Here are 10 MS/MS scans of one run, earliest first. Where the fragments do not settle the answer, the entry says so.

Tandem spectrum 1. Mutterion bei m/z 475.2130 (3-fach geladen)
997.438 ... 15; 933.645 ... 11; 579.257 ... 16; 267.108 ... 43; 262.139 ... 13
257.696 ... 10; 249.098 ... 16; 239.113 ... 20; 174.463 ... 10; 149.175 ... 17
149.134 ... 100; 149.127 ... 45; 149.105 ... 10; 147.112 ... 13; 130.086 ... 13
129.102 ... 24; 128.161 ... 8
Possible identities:
* HEPVNHSDM(ox)VDK | high
Identified fragments:
y1-H2O: 129.102
y1-NH3: 130.086
y1: 147.112
a2: 239.113
b2-H2O: 249.098
y2: 262.139
b2: 267.108
y10++: 579.257

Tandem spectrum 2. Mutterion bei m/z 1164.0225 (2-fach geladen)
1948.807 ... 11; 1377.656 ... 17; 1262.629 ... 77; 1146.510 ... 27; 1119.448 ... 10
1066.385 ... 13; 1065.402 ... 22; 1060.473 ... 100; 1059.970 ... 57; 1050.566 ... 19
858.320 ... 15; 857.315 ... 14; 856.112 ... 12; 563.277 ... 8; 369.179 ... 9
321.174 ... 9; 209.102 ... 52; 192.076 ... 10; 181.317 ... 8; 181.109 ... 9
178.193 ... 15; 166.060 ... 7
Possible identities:
* AHPAAEEEDDPDRPIEFSSSK | high
Identified fragments:
a2: 181.109
b2: 209.102
y3: 321.174
y19++: 1059.970
y19++ isotope: 1060.473
b10: 1065.402
y11: 1262.629
y12: 1377.656

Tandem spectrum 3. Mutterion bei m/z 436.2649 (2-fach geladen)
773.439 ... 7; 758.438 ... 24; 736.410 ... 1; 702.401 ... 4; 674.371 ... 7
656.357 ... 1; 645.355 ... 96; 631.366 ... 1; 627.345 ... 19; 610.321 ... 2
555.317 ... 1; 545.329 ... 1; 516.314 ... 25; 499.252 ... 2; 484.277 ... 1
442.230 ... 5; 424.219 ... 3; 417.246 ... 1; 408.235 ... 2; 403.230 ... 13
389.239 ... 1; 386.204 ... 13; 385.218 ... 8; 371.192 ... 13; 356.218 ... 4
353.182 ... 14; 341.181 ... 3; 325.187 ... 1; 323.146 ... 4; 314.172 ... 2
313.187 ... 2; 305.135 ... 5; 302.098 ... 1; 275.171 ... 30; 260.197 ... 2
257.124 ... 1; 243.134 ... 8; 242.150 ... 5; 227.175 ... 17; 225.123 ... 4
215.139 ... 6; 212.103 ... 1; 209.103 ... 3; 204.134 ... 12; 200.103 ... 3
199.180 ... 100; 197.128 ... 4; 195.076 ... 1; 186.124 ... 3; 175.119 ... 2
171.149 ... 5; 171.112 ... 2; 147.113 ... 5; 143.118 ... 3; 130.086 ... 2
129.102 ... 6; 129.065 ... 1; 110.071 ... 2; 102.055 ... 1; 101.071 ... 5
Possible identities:
* LIELQAGK | very high
Identified fragments:
imm Q: 101.071
imm E: 102.055
internal AG: 129.065
y1-H2O: 129.102
y1-NH3: 130.086
y1: 147.113
y2-H2O: 186.124
a2: 199.180
internal QA: 200.103
y2: 204.134
internal IE-CO: 215.139
internal IE-H2O: 225.123
b2: 227.175
internal LQ: 242.150
internal IE: 243.134
internal QAG: 257.124
y3: 275.171
internal LQA: 313.187
internal ELQ-H2O: 353.182
b3: 356.218
internal ELQ: 371.192
y4-H2O: 385.218
y4-NH3: 386.204
y4: 403.230
internal ELQA: 442.230
internal IELQ: 484.277
y5: 516.314
y6-H2O: 627.345
y6: 645.355
y7: 758.438

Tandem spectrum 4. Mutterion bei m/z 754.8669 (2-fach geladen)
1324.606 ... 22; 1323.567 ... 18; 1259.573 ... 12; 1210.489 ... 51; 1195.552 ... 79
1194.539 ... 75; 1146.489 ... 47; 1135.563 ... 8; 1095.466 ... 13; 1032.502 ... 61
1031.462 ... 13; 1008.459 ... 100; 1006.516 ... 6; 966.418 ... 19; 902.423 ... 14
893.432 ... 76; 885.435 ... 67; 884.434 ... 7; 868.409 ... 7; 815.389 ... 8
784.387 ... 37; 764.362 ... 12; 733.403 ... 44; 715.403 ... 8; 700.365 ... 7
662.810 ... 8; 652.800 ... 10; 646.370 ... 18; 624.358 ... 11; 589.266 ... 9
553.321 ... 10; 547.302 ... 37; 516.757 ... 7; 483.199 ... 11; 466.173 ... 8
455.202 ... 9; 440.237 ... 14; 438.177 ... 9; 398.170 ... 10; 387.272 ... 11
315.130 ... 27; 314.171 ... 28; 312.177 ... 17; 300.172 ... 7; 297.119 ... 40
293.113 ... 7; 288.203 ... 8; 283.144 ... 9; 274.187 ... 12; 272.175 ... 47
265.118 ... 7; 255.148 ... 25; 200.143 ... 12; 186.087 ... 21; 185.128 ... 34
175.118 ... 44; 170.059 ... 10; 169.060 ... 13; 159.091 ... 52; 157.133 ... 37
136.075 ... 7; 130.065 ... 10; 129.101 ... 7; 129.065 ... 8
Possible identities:
* ALEYFTC(cam)ALQHR | very high
Identified fragments:
imm Y: 136.075
a2: 157.133
y1: 175.118
b2: 185.128
y2: 312.177
b3: 314.171
y3: 440.237
y8++: 516.757
y4: 553.321
y5: 624.358
y10++: 662.810
y6: 784.387
y7-NH3: 868.409
y7: 885.435
y8: 1032.502
y9: 1195.552
y10: 1324.606
Probable second peptide in the scan: EGQWDC(cam)SVC(cam)LVR/2 at m/z 754.83, with y2 274.187, b3 315.130, y3 387.272, y4 547.302, y5 646.370, y6 733.403, y7 893.432, y8 1008.459, y9 1194.539

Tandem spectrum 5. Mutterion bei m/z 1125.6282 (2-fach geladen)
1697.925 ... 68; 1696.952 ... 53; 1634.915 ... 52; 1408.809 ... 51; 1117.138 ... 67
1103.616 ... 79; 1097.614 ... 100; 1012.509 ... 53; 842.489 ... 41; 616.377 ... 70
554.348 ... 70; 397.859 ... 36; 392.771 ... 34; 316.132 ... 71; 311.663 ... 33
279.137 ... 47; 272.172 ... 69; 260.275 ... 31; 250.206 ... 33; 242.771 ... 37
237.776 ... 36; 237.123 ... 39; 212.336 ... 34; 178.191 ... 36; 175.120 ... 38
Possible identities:
* GAVLGRPTLSVQQTPEGSLLAR | low
Identified fragments:
y1: 175.120
b6: 554.348
y6: 616.377
y8: 842.489
precursor-NH3++: 1117.138
b14: 1408.809
b16: 1634.915
y16: 1696.952

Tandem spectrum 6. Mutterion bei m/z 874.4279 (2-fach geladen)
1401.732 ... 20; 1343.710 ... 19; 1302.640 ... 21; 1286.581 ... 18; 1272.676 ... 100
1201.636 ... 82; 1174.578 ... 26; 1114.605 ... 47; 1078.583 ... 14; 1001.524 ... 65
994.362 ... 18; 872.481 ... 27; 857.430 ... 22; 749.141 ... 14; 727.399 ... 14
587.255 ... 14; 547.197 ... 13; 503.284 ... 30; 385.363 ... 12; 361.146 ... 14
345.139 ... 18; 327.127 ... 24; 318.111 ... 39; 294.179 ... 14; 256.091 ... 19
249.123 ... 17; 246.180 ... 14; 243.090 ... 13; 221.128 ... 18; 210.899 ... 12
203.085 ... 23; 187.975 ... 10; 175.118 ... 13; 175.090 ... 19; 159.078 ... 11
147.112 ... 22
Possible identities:
* MADSAASLEQQLEQVK | very high
Identified fragments:
y1: 147.112
internal SA: 159.078
a2: 175.090
b2: 203.085
y2: 246.180
b3: 318.111
internal ADSA: 345.139
y4: 503.284
y6-NH3: 727.399
y7: 872.481
y8: 1001.524
y9: 1114.605
y10: 1201.636
y11: 1272.676
y12: 1343.710

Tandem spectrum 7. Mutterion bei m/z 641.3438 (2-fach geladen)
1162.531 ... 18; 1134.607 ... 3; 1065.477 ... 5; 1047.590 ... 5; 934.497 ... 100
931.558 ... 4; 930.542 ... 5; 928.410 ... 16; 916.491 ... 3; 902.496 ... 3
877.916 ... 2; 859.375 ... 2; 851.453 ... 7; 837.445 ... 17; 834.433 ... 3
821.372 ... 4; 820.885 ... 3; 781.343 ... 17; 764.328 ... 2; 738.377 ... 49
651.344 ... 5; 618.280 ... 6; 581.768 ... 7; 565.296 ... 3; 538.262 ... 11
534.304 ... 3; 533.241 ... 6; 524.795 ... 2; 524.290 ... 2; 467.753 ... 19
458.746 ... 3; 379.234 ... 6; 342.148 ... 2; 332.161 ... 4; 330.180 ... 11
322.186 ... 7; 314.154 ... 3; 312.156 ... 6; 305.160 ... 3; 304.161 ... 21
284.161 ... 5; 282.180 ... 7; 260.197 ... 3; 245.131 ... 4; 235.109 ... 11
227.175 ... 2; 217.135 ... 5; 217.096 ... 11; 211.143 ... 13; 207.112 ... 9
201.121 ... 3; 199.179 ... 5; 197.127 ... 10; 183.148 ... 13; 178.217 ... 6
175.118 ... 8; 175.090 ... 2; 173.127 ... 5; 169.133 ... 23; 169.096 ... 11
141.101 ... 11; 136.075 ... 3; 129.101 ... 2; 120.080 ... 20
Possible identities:
* FSLPVSLSEFR | very high
Identified fragments:
imm F: 120.080
internal PV-CO: 169.133
internal SL-CO: 173.127
y1: 175.118
internal LP-CO: 183.148
internal PV: 197.127
internal SL: 201.121
a2: 207.112
internal LP: 211.143
b2-H2O: 217.096
b2: 235.109
internal PVS: 284.161
y2-NH3: 305.160
y2: 322.186
b3-H2O: 330.180
y8-H2O++: 458.746
y8++: 467.753
y9++: 524.290
y9++ isotope: 524.795
y4: 538.262
y5: 651.344
y6: 738.377
y7: 837.445
y8-H2O: 916.491
y8: 934.497
y9: 1047.590
y10: 1134.607

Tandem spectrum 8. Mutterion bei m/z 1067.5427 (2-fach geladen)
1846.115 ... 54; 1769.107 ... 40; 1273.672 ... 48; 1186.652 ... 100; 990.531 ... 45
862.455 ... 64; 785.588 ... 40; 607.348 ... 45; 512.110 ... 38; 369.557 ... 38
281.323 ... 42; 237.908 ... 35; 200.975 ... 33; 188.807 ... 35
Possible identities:
* EFLPTSWSPVGAGPTPSLYK | high
Identified fragments:
y5: 607.348
y10: 990.531
y12: 1186.652
y13: 1273.672

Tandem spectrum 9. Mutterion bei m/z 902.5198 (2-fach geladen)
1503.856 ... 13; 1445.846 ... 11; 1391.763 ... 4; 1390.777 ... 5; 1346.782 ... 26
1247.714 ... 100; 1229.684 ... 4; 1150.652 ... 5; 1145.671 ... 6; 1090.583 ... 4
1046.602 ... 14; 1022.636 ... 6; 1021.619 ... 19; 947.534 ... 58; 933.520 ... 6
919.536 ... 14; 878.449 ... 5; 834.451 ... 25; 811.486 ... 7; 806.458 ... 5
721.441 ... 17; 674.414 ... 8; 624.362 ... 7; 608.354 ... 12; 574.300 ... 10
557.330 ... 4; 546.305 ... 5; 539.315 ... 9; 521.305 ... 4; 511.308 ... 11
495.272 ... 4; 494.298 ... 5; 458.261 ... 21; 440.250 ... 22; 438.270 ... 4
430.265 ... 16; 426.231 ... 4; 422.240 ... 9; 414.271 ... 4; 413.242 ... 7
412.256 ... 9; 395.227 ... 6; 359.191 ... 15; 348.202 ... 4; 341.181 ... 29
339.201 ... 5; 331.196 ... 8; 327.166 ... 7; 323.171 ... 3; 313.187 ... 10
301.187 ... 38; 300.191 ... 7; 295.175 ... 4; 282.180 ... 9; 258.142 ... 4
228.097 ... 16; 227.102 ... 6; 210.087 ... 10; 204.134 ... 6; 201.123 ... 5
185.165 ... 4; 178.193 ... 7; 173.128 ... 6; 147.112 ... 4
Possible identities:
* GTSIVVPEPLHFLLPGK | very high
Identified fragments:
y1: 147.112
internal SI-CO: 173.128
internal SI: 201.123
y2: 204.134
internal PE: 227.102
b3-H2O: 228.097
internal SIV-H2O: 282.180
internal SIV: 300.191
y3: 301.187
a4: 331.196
b4-H2O: 341.181
internal PLH: 348.202
b4: 359.191
y4: 414.271
a5: 430.265
b5-H2O: 440.250
b5: 458.261
internal PLHF: 495.272
y9++: 511.308
b6-H2O: 539.315
b6: 557.330
internal PEPLH: 574.300
internal PLHFL: 608.354
y11++: 624.362
y6: 674.414
internal PLHFLL: 721.441
y7: 811.486
y9: 1021.619
y10: 1150.652
y11: 1247.714
y12: 1346.782
b13: 1390.777
y13: 1445.846
b14: 1503.856

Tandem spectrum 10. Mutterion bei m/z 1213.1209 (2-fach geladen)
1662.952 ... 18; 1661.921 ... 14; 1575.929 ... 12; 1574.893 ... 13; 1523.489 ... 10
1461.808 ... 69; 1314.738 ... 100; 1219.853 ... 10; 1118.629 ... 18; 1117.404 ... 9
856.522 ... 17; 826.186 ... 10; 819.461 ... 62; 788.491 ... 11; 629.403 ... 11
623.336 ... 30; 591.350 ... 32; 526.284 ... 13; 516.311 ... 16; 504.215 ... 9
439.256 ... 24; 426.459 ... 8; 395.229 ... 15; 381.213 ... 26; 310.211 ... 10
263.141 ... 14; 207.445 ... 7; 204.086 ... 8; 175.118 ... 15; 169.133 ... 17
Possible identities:
* EFTGSQNSIFPVFDNLLLLDR | high
Identified fragments:
y1: 175.118
b5-H2O: 504.215
y4: 516.311
y5: 629.403
y7: 856.522
y9: 1118.629
y11: 1314.738
y12: 1461.808
y13: 1574.893
y14: 1661.921

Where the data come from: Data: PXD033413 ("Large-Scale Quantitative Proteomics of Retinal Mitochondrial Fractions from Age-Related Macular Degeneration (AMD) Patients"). The sample material stems from Homo sapiens. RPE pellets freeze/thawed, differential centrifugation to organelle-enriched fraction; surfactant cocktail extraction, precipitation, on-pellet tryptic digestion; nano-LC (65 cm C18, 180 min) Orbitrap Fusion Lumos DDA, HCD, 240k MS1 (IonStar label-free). Enzyme: trypsin. Recorded on Orbitrap Fusion Lumos.